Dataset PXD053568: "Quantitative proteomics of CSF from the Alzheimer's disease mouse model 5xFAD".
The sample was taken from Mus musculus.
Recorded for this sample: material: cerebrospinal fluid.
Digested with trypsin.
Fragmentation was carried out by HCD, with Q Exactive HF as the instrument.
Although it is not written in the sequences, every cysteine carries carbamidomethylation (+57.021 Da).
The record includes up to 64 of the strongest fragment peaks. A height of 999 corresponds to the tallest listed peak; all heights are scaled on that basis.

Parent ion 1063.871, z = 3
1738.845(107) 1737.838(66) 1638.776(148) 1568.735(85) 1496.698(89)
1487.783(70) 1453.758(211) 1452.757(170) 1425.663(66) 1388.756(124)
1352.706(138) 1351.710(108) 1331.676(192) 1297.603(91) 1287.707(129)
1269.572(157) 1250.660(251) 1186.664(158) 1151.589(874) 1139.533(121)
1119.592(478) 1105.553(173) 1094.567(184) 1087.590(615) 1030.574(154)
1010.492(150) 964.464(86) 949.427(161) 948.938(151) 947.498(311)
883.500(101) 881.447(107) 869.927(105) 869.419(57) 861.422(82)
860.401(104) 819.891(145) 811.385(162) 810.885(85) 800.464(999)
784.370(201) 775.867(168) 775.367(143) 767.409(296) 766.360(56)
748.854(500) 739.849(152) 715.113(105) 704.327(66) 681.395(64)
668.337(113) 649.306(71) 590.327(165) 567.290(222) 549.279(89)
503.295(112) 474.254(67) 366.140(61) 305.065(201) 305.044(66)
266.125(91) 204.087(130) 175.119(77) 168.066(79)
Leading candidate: HQSTITVNEEGTQAAAVTTVGFM(+15.99)PLSTQVR
Certainty: 0.99
Runners-up: none
Chemical formula: C135H221N39O48S; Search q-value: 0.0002; Source protein: Heparin cofactor 2 (Serpind1, P49182); Taxon: Mus musculus; Observed mass: 3188.591 Da; Order not shown by the fragments: H1-Q2, S3-I5, G11-T12, P24-L25, T27-V29
Peak annotations:
175.119	y1
266.125	b2
474.254	y8++
503.295	y4
549.279	b5-H2O
567.290	b5
590.327	y5
649.306	b12++
668.337	b6
704.327	b13-H2O++
739.849	b14-H2O++
748.854	b14++
767.409	b7
775.367	b15-H2O++
775.867	b15-H2O++ 13C
784.370	b15++
800.464	y7
810.885	b16-H2O++
811.385	b16-NH3++
819.891	b16++
869.419	b17++
869.927	b17++ 13C
881.447	b8
883.500	y8-CH4SO
947.498	y8
1010.492	b9
1030.574	y9-CH4SO
1087.590	y10-CH4SO
1094.567	y9
1139.533	b10
1151.589	y10
1186.664	y11-CH4SO
1250.660	y11
1287.707	y12-CH4SO
1297.603	b12
1351.710	y12
1352.706	y12 13C
1388.756	y13-CH4SO
1425.663	b13
1452.757	y13
1453.758	y13 13C
1496.698	b14
1638.776	b16
1737.838	b17
1738.845	b17 13C